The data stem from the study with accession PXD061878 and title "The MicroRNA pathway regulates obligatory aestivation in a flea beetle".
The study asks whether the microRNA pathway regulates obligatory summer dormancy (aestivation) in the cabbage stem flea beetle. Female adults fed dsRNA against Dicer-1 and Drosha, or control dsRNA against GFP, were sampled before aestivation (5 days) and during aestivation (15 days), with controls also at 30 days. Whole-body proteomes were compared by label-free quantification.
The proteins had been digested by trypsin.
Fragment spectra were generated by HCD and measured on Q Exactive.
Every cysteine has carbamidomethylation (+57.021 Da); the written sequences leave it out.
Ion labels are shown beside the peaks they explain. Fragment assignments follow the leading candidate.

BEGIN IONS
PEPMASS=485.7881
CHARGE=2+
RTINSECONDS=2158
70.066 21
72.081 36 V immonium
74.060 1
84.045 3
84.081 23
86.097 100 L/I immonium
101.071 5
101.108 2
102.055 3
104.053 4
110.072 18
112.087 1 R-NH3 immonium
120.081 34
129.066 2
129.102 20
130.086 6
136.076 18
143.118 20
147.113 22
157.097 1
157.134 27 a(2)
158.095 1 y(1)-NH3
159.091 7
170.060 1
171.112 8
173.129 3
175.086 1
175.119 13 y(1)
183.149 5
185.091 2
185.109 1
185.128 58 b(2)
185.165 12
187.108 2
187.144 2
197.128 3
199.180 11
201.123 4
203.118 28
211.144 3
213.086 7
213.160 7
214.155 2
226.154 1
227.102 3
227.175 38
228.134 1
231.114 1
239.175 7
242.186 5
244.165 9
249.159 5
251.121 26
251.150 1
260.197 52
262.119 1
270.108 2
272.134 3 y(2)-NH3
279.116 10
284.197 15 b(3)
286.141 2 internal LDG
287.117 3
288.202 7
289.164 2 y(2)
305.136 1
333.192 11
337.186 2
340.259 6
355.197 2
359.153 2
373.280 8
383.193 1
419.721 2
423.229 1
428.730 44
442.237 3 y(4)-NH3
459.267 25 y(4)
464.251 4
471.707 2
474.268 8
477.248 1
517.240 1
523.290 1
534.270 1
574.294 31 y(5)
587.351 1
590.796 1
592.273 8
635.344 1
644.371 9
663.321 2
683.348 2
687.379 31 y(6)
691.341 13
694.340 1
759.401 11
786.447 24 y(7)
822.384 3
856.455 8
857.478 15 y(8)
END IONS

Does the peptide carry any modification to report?
Negative.

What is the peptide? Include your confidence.
1) IAVLDGINR (99%)

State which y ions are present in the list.
y1, y2, y4, y5, y6, y7 and y8.

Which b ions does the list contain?
b2 and b3.